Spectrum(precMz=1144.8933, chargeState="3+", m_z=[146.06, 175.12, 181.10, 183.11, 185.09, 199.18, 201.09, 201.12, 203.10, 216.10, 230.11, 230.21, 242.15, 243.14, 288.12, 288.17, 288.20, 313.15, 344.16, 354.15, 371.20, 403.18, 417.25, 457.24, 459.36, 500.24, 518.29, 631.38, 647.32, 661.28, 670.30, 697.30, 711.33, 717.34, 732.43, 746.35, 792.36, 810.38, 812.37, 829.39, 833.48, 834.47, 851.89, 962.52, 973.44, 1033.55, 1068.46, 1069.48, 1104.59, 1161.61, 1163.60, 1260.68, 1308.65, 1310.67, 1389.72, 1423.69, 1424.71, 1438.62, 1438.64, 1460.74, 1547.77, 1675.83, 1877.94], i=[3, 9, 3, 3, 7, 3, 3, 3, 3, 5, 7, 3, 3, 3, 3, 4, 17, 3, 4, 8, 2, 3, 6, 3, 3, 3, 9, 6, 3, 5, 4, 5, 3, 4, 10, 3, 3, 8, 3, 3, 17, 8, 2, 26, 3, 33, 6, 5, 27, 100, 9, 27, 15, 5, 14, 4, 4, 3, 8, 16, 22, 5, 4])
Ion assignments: 175.12 y1 +R, 288.20 y2 +L, 417.25 y3 +E, 518.29 y4 +T, 631.38 y5 +L, 732.43 y6 +T, 833.48 y7 +T, 962.52 y8 +E, 1033.55 y9 +A, 1104.59 y10 +A, 1161.61 y11 +G, 1260.68 y12 +V, 1389.72 y13 +E, 1460.74 y14 +A, 1547.77 y15 +S, 1675.83 y16 +Q, 1877.94 y18 +TT, 354.15 b2 +YW(kyn), 697.30 b5 +SQQ, 810.38 b6 +I, 1068.46 b8 +EE, 792.36 b6-H2O, 1438.64 b12-H2O, 183.11 internal-TV-H2O, 185.09 internal-TT-H2O, 201.09 internal-AE, 201.12 internal-TV, 203.10 internal-TT, 216.10 internal-SQ, 230.11 internal-TQ, 242.15 internal-QI, 288.12 internal-SAE, 344.16 internal-SQQ, 500.24 internal-QIEE
Leading candidate: YW(kyn)SQQIEESTTVVTTQSAEVGAAETTLTELR
Certainty: 90%
Modified residues: oxidation to kynurenine on W2 | Chemical formula: C146H234N38O57 | Theoretical neutral mass: 3431.6580 Da | Precursor mass error: +0.0 ppm | Intensity explained: 79% | Cleavages seen: 21 of 30 | Protein match: Keratin, type I cytoskeletal 18 (KRT18, P05783) | Neutral mass: 3431.658 Da

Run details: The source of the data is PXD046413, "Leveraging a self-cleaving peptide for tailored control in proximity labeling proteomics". Species: Homo sapiens. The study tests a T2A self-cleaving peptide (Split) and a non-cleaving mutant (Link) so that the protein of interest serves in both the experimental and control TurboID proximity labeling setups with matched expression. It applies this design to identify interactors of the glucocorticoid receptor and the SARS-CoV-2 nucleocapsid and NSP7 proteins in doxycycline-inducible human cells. Experimental condition: material: cells; extract: streptavidin pull-down of biotinylated proteins. Enzymatic digestion was performed using trypsin. Spectra were acquired on Q Exactive HF. Where isotope peaks gave a fragment's charge, it was converted to its singly charged m/z.